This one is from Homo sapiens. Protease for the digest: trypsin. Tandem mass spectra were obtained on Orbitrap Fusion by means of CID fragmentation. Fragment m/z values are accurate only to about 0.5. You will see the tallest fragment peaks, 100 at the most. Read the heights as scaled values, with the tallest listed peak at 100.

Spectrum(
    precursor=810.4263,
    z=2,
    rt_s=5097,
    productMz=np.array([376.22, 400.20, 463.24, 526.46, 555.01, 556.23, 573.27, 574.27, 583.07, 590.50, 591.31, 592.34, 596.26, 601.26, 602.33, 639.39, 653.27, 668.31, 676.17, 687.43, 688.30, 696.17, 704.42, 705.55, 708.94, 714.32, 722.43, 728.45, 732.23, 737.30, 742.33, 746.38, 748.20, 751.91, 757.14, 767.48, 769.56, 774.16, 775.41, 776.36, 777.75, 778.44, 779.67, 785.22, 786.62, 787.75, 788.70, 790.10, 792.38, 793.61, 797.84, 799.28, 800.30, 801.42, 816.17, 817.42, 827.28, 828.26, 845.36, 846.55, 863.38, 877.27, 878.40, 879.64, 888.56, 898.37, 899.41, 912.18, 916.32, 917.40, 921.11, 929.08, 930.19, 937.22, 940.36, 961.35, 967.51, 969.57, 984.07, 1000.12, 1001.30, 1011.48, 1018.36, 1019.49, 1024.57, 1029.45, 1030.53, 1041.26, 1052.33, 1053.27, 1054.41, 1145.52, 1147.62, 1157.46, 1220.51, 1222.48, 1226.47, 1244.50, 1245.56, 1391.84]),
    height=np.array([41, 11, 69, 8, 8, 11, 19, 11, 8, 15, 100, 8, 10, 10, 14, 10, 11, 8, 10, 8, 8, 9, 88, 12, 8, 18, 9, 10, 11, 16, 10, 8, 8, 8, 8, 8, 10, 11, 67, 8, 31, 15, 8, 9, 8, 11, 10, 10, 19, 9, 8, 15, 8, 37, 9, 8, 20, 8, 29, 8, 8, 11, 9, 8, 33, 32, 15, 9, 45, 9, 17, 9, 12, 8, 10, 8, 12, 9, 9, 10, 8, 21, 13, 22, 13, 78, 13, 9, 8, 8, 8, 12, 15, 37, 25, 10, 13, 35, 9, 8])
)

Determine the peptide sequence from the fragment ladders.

For the precursor at m/z 810.4263 in charge state 2+, the neutral mass is 1618.838 Da.

The y-ion series, read from the C-terminus, with a start of 19.018 (water plus a proton):
y1 376.22: +357.20 = K(+229.16)
y2 463.24: +87.02 = S
y3 591.31: +128.07 = Q
y4 704.42: +113.11 = L/I
y5 775.41: +70.99 = A
y6 888.56: +113.15 = L/I
y7 1019.49: +130.93 = M
y8 1147.62: +128.13 = Q
y10 1391.84: +244.22 = a gap consistent with D + E, or F + P, or L/I + M, or M(+15.99) + P
From the last y ion to the intact peptide (MH+): 228.01 = a gap consistent with D + L/I, or E + V, or M + P, or N + N

From the N-terminus, the b series, with one proton (1.007) as its origin:
b? 601.26: +600.25 = residues not identified by this step
b? 732.23: +130.97 = M
b? 845.36: +113.13 = L/I
b? 916.32: +70.96 = A
b? 1029.45: +113.13 = L/I
b? 1157.46: +128.01 = Q
b? 1244.50: +87.04 = S
Difference between MH+ less water and the last b ion: 357.33 = K(+229.16)

Reading, N- to C-terminus: [228.01][244.22]QMLALQSK[TMT6plex] (unresolved stretches are given as masses). L stands for leucine or isoleucine, which have the same mass.

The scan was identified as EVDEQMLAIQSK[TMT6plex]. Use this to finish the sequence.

228.01 Da is EV, whose residues add up to 228.111.
244.22 Da is DE, whose residues add up to 244.070.
Peptide mass: 1618.844 Da (calculated).

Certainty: very strong
Assignments: y1 (376.22) | y2 (463.24) | y3-H2O or a5 (573.27) | b5-H2O (583.07) | y3 (591.31) | y3 M+1 (592.34) | b5 (601.26) | y4 (704.42) | y4 M+1 (705.55) | b6 (732.23) | y11(2+) (746.38) | y5 (775.41) | y5 M+1 (776.36) | prec-H2O(2+) (801.42) | b7-H2O (827.28) | b7 (845.36) | b7 M+1 (846.55) | y6 (888.56) | b8-H2O (898.37) | b8-H2O M+1 (899.41) | b8 (916.32) | b8 M+1 (917.40) | b9-H2O (1011.48) | y7 (1019.49) | b9 (1029.45) | b9 M+1 (1030.53) | y8 (1147.62) | b10 (1157.46) | b11-H2O (1226.47) | b11 (1244.50) | b11 M+1 (1245.56) | y10 (1391.84)